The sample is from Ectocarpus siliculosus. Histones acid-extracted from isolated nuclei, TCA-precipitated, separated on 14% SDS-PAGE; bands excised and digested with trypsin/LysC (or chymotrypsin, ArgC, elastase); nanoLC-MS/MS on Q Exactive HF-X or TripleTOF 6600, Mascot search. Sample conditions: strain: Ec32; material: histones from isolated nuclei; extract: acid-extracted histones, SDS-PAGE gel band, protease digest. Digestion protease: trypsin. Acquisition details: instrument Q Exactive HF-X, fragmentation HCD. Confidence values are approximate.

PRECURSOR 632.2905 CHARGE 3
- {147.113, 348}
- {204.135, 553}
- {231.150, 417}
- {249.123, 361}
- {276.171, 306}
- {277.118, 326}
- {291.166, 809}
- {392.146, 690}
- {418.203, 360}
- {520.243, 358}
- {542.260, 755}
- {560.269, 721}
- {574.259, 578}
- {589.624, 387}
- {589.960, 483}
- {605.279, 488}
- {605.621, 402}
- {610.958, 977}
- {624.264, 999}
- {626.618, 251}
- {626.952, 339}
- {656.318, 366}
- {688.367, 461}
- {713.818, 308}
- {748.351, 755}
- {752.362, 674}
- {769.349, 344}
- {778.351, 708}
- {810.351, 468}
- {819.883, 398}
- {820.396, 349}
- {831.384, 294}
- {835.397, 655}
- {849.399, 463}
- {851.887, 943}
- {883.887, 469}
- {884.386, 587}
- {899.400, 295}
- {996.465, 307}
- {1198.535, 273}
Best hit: KFEDIDTFM[Oxidation]KGM[Oxidation]ESGK
Certainty: 99%
Molecular formula: C81H127N19O29S2 | Intensity explained: 75% | Cleavages seen: 11 of 15 | Protein match: Uncharacterized protein (Esi_0003_0221, D7FW46) | Location: 72-87 | Protein's organism: Ectocarpus siliculosus | Observed mass: 1893.850 Da | Order not fixed by the main ion series: E3-D4, I5-D6, G11-E13
Marked peaks: y1 (147.113), y2 (204.135), y3 (291.166), y6 (624.264), y7 (752.362), y8 (899.400), y10++ (574.259), y14++ (810.351), y15++ (883.887), b2 (276.171), b4 (520.243), b6 (748.351), b7 (849.399), b8 (996.465), y6-CH4SO (560.269), y7-CH4SO (688.367), y8-CH4SO (835.397), y10-CH4SO++ (542.260), y11-CH4SO (1198.535), y14-CH4SO++ (778.351), y15-CH4SO++ (851.887), b7-H2O (831.384), parent-CH4SO+++ (610.958), parent-NH3+++ (626.618), internal-FED (392.146), parent-NH3+++ isotope (626.952), y15++ isotope (884.386)